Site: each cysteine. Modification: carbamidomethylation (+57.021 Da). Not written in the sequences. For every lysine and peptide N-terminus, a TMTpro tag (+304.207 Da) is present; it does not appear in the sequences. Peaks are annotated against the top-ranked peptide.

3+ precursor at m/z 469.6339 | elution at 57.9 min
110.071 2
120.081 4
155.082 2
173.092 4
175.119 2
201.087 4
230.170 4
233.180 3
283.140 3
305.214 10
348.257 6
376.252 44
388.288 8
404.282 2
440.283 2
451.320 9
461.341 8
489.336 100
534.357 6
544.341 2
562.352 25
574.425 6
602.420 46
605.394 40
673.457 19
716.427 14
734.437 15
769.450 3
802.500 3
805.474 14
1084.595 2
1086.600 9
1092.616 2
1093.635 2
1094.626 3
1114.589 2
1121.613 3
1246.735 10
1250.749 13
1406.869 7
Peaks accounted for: 489.34 is b2; 602.42 is b3; 376.25 is b1; 605.39 is y3; 673.46 is b4; 734.44 is y4; 716.43 is y4-H2O; 805.47 is y5; 305.21 is intact tag; 451.32 is y1; 461.34 is a2; 534.36 is y2; 574.43 is a3; 348.26 is a1; 173.09 is internal AE-CO; 201.09 is internal AE; 802.50 is b5; 155.08 is internal AT[Dehydrated]
Plausible peptides:
- ALIAEAT[Dehydrated]K (prob. 0.90)
Modified residues: dehydration on T7 | Molecular formula: C52[13C]14H113N11[15N]4O17 | Calculated mass: 1405.8790 Da | Mass error: +0.6 ppm | Explained intensity: 76% | Backbone bonds with an ion: 7 of 7 | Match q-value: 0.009 | Precursor neutral mass: 1405.880 Da

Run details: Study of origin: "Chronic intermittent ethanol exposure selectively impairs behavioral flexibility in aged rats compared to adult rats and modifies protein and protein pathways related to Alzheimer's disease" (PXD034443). The sample was taken from Rattus norvegicus. Sample details: material: hippocampus; time: aged (70 weeks old at start); tmt mix: ethanol gavage and water gavage rats; fraction: 9. Proteins were cut into peptides with trypsin. Mass spectrometer: Q Exactive HF.